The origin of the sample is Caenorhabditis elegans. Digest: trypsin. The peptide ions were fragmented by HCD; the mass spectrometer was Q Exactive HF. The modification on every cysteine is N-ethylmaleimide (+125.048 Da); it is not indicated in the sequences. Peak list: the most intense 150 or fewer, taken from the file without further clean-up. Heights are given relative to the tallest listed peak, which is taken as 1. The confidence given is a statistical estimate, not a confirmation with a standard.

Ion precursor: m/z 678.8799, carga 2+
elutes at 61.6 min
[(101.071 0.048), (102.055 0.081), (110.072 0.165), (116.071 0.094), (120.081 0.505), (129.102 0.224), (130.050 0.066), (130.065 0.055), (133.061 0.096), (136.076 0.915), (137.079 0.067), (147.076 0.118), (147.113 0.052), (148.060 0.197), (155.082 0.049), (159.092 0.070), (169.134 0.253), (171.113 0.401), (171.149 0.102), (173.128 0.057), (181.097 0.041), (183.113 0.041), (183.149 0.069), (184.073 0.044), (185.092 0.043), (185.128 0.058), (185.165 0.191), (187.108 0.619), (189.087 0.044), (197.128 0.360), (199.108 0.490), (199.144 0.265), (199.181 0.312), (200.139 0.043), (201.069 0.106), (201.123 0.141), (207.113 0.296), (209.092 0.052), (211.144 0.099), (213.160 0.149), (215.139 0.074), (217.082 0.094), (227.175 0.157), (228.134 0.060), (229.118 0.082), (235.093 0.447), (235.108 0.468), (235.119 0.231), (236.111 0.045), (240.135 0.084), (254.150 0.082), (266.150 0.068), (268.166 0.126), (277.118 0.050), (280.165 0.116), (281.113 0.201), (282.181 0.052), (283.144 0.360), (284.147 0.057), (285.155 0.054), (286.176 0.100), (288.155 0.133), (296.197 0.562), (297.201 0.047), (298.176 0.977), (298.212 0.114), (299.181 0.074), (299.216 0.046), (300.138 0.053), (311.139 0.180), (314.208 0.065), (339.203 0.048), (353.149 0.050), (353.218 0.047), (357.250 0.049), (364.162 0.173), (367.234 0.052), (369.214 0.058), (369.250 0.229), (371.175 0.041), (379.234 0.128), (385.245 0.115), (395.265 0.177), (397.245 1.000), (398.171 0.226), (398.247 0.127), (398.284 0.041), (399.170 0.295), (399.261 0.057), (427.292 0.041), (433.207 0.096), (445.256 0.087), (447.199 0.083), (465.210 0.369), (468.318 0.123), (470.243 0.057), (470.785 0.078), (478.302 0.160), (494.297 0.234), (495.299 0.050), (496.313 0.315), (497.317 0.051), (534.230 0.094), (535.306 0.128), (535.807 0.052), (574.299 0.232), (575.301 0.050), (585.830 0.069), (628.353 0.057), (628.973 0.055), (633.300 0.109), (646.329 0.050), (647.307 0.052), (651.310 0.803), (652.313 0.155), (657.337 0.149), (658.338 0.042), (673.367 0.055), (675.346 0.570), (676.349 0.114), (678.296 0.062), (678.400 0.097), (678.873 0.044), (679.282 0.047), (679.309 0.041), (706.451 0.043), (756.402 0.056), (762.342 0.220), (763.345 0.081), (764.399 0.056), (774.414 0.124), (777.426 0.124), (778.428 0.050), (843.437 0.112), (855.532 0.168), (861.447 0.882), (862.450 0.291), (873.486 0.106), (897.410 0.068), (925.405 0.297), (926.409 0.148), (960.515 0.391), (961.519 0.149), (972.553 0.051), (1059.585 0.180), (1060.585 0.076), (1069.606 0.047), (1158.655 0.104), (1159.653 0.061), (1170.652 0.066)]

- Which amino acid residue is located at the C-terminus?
  Alanine (A).

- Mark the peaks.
  187.108 is y2 +PA; 288.155 is y3 +T; 651.310 is y6 +PHE; 764.399 is y7 +L; 861.447 is y8 +P; 960.515 is y9 +V; 1059.585 is y10 +V; 1158.655 is y11 +V; 628.353 is y12^2 +P; 199.108 is b2 +TP; 298.176 is b3 +V; 397.245 is b4 +V; 496.313 is b5 +V; 706.451 is b7 +PL; 470.785 is b9^2 +PH; 1069.606 is b10 +E; 535.306 is b10^2; 1170.652 is b11 +T; 585.830 is b11^2; 633.300 is y6-18; 843.437 is y8-18; 181.097 is b2-18; 280.165 is b3-18; 379.234 is b4-18; 478.302 is b5-18; 171.113 is a2; 369.250 is a4; 468.318 is a5; 296.197 is internal-PVV; 298.212 is internal-VVV; 364.162 is internal-PHE; 395.265 is internal-PVVV; 445.256 is internal-PLPH; 465.210 is internal-PHET; 574.299 is internal-PLPHE; 675.346 is internal-PLPHET; 102.055 is imm. E; 110.072 is imm. H; 297.201 is internal-PVV 13C; 299.181 is b3 13C; 299.216 is internal-VVV 13C; 398.247 is b4 13C; 497.317 is b5 13C; 535.807 is b10^2 13C; 575.301 is internal-PLPHE 13C; 652.313 is y6 13C; 676.349 is internal-PLPHET 13C; 862.450 is y8 13C; 961.519 is y9 13C; 1060.585 is y10 13C; 1159.653 is y11 13C

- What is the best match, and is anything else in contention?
  TPVVVPLPHETPA
Estimated confidence: 99%

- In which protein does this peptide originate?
  PEST proteolytic signal-containing nuclear protein (CELE_Y69A2AR.28, Q95XH0), residues 38 to 50.

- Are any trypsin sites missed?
  No.

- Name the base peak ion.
  The ion at m/z 397.245 is b4, corresponding to the first 4 residues (TPVV), charge 1+.

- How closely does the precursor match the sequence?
  +0.3 ppm, based on a calculated m/z of 678.8797.